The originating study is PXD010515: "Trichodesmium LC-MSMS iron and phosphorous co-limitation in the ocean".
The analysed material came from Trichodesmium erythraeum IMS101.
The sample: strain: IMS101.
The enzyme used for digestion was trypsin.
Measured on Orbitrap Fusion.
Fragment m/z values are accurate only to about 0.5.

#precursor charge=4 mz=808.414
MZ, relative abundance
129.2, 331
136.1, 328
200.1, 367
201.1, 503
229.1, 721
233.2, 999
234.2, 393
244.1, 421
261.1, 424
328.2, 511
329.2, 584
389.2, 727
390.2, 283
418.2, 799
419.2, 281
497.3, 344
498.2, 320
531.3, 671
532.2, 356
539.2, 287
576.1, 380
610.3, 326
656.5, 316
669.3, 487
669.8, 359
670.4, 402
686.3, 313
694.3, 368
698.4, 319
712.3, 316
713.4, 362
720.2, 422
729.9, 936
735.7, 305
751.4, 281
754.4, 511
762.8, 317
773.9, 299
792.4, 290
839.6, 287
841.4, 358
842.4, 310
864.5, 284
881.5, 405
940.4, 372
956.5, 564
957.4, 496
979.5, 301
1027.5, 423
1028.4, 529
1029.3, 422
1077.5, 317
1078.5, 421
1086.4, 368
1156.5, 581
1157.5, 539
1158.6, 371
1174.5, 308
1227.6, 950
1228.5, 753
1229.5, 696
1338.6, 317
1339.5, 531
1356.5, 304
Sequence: VEVVYLGGDSSAGKPFSSIYPHLEHSVDLK
Confidence: 90%
Mods: none
Molecular formula: C147H224N36O46
Cleavages seen: 7 of 29
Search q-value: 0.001
Source protein: N-acetyl-gamma-glutamyl-phosphate reductase (argC, Q110V5)
Taxon: Trichodesmium erythraeum
Precursor neutral mass: 3229.627 Da
Residues the ladder does not order: V1-E2, V4-A12, G13-Y20, L23-E24, H25-K30
Peak labels:
136.1	imm. Y
201.1	a2
229.1	b2
328.2	b3
539.2	y9^2
698.4	y6
940.4	y8
1027.5	y18^2
1077.5	y9 or b21^2
1174.5	y10